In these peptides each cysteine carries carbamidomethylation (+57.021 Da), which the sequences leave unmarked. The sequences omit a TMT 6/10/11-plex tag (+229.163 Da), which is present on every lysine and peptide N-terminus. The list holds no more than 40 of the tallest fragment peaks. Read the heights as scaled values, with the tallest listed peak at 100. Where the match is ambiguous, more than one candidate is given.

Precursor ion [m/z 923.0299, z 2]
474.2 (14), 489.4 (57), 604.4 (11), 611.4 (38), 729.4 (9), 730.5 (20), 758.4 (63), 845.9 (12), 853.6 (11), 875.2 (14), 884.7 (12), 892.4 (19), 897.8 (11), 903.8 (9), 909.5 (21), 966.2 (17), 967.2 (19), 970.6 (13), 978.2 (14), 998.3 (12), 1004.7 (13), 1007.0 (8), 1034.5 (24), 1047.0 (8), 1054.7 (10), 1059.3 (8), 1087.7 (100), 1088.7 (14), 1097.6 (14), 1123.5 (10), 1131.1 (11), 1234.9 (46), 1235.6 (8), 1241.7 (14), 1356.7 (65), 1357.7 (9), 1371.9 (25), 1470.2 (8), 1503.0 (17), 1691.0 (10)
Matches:
* IMHFPTWVDLK	confident
Mods: only the fixed ones
Monoisotopic mass: 1844.0424 Da
Intensity explained: 60%
Bond coverage: 6 of 10
Protein match: ATP-dependent RNA helicase DDX1 (DDX1, Q92499)
Measured neutral mass: 1844.045 Da
Stretches of unproven order: P5-V8, L10-K11
Matched peaks: 1087.7 y7 | 1356.7 b9 | 758.4 b4 | 489.4 y2 | 1234.9 y8 | 611.4 b3 | 1371.9 y9 | 730.5 a4 | 1503.0 y10 | 1088.7 y7 isotope | 474.2 b2 | 1241.7 b8 | 604.4 y3 | 1357.7 b9 isotope

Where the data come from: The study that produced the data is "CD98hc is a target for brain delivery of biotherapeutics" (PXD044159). This one is from Homo sapiens. The protease used was trypsin. Run on Orbitrap Fusion, fragmented with CID. Low-resolution MS/MS; allow 0.5 m/z on fragment masses.